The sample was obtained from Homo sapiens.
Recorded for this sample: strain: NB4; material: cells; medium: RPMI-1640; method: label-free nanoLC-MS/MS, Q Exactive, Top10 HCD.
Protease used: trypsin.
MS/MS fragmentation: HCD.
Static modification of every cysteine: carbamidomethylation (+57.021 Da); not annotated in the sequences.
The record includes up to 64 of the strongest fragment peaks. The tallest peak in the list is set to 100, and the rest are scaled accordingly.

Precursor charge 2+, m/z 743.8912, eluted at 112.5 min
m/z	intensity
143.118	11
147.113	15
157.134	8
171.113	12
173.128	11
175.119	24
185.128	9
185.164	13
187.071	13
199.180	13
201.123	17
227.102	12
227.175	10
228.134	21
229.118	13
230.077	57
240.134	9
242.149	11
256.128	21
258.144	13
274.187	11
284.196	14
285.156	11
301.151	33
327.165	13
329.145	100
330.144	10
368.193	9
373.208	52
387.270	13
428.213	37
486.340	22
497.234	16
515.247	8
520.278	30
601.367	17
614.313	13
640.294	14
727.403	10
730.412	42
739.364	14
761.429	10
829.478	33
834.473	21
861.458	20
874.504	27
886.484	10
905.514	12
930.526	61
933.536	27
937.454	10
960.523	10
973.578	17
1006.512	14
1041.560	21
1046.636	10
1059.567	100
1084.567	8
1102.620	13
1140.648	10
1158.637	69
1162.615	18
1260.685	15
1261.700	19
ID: (+43.01)-GEVVETVEDVIVR
Match probability: 0.99
Modifications: carbamylation on the N-terminus | Molecular formula: C63H107N17O24 | Calculated monoisotopic mass: 1485.7675 Da | Precursor error: +0.2 ppm | Bonds covered: 11 of 12
Peak labels: int TV-28 = 173.128 | y1 = 175.119 | int TV = 201.123 | int EV = 229.118 | b2 = 230.077 | y2 = 274.187 | a3 = 301.151 | b3 = 329.145 | y3 = 387.270 | b4 = 428.213 | y4 = 486.340 | y5 = 601.367 | b6-18 = 640.294 | y6 = 730.412 | b7-18 = 739.364 | y7 = 829.478 | y8 = 930.526 | y9-18 = 1041.560 | y9 = 1059.567 | y10 = 1158.637